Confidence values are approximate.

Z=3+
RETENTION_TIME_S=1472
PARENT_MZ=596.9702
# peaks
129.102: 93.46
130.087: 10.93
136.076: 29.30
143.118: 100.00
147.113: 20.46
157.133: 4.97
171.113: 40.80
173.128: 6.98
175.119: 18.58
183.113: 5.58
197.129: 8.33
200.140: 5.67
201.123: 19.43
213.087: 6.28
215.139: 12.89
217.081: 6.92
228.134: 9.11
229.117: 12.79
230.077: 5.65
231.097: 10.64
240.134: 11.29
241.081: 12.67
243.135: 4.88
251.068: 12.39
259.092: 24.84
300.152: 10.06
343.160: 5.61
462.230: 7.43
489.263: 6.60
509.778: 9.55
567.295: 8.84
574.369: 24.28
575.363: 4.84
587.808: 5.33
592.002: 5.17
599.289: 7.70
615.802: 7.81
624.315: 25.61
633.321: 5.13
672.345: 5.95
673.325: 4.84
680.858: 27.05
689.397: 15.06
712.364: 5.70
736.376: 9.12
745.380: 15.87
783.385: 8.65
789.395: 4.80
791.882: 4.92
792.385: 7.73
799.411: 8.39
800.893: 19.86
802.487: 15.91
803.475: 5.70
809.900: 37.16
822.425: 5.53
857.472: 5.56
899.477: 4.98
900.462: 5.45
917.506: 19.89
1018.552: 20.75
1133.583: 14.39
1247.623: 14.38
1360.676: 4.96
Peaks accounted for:
ion	m/z
y1-H2O	129.10
y1-NH3	130.09
a2	143.12
y1	147.11
b2	171.11
int(TI-H2O)	197.13
int(LN-CO)	200.14
int(VE-CO)	201.12
int(TI)	215.14
int(DT)	217.08
int(LN)	228.13
int(VE)	229.12
int(ND)	230.08
int(EE-CO)	231.10
int(EE-H2O)	241.08
int(EL)	243.14
int(EE)	259.09
b3	300.15
int(LND)	343.16
y9^2+	509.78
y10^2+	567.30
y5	574.37
y11-NH3^2+	615.80
y11^2+	624.32
y12-NH3^2+	672.35
y12^2+	680.86
y6	689.40
y13-H2O^2+	736.38
y13^2+	745.38
y14-H2O^2+	800.89
y14^2+	809.90
y8	917.51
y9	1018.55
y10	1133.58
y11	1247.62
Peptide: AVEELNDTDLDGRTIK [99%]
Theoretical neutral mass: 1787.8901 Da | Share of listed intensity explained: 75% | Cleavages seen: 10 of 15 | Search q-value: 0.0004 | Neutral mass: 1787.889 Da

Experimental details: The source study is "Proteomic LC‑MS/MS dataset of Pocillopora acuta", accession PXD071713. The sample derives from Pocillopora acuta. The sample: material: whole larvae (pool of 10); time: planula larva. Digested with trypsin. Which instrument and fragmentation? Q Exactive HF and HCD.